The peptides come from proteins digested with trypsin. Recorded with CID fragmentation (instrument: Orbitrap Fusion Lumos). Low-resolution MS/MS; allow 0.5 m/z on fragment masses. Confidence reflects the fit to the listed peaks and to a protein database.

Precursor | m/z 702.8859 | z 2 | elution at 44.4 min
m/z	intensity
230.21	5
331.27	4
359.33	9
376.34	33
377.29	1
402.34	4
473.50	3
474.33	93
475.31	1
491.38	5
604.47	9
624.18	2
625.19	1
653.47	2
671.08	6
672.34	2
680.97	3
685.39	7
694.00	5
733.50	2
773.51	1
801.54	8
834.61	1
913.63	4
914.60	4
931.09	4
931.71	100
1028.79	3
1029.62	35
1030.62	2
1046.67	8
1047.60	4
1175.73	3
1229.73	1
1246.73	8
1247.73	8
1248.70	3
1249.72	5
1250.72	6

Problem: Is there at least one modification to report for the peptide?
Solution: Yes. Modification(s): a TMT 6/10/11-plex tag on the N-terminus and a TMT 6/10/11-plex tag on K8.

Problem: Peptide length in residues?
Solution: Number of residues: 8.

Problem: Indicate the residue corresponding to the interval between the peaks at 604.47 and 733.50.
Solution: It works out to 129.03, which fits glutamate (E) (residue mass 129.04).

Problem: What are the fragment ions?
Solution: 331.27 (a_1), 359.33 (b_1), 376.34 (y_1), 377.29 (y_1 isotope), 473.50 (y_2-H2O), 474.33 (b_2), 475.31 (b_2 isotope), 491.38 (y_2), 604.47 (y_3), 672.34 (b_4), 694.00 (prec-H2O++), 733.50 (y_4), 801.54 (b_5), 834.61 (y_5), 913.63 (y_6-H2O), 931.71 (y_6), 1028.79 (y_7-H2O), 1029.62 (b_7), 1030.62 (b_7 isotope), 1046.67 (y_7), 1047.60 (y_7 isotope)

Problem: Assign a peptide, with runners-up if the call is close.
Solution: [TMT6plex]-EDPTELDK[TMT6plex]
How sure: confident